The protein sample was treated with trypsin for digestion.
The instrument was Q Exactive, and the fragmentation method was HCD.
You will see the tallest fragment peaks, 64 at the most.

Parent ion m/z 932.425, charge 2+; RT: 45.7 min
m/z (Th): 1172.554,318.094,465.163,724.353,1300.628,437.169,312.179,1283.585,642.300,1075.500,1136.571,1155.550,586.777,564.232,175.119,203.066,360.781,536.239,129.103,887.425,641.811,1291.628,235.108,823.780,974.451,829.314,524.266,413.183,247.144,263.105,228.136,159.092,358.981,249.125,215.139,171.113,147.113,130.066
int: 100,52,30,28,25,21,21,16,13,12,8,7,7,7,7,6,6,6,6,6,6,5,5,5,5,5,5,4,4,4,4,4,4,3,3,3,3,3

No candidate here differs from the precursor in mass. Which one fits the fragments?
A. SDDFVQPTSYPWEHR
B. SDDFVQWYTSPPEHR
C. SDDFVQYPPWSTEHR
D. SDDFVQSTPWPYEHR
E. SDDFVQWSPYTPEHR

A, sequence SDDFVQPTSYPWEHR. Per candidate, the matched b and y ions number 12 for A, 9 for B, 9 for C, 10 for D and 9 for E.

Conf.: secure, 99%
Annotation: 159.092 imm. W, 175.119 y1, 203.066 b2, 228.136 VQ internal, 235.108 DF-CO internal, 247.144 FV internal, 263.105 DF internal, 312.179 y2, 318.094 b3, 413.183 PWE internal, 437.169 a4, 465.163 b4, 536.239 a5, 564.232 b5, 586.777 y9^2, 642.300 y10-NH3^2, 724.353 y5, 887.425 y6, 974.451 y7, 1075.500 y8, 1172.554 y9, 1283.585 y10-NH3